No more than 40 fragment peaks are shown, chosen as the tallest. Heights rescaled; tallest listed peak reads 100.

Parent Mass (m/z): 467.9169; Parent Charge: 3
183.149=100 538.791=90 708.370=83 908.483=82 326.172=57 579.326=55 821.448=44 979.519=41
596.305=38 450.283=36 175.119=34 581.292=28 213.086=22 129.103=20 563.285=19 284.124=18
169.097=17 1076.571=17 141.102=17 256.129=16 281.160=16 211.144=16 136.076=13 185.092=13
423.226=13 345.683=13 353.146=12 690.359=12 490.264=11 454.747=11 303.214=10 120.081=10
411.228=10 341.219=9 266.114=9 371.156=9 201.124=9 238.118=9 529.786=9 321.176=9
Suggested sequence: PIDPASLEEFKR, very high
Modifications: none
Elemental formula: C63H100N16O20
Theoretical neutral mass: 1400.7300 Da
Error: -0.8 ppm
Share of listed intensity explained: 93%
Cleavages seen: 10 of 11
Measured neutral mass: 1400.729 Da
Order not shown by the fragments: P1-I2
Matched peaks: {"175.119": "y1", "303.214": "y2", "450.283": "y3", "579.326": "y4", "708.370": "y5", "821.448": "y6", "411.228": "y6++", "908.483": "y7", "454.747": "y7++", "979.519": "y8", "490.264": "y8++", "1076.571": "y9", "538.791": "y9++", "596.305": "y10++", "211.144": "b2", "326.172": "b3", "423.226": "b4", "581.292": "b6", "281.160": "y4-H2O++", "690.359": "y5-H2O", "345.683": "y5-H2O++", "529.786": "y9-H2O++", "563.285": "b6-H2O", "183.149": "a2", "141.102": "PA-CO internal", "169.097": "PA internal", "185.092": "DP-CO internal", "201.124": "SL internal", "213.086": "DP internal", "238.118": "PAS-H2O internal", "256.129": "PAS internal", "284.124": "DPA internal", "371.156": "DPAS internal", "120.081": "imm(F)"}

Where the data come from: Sample organism: Homo sapiens. The method of fragmentation was HCD.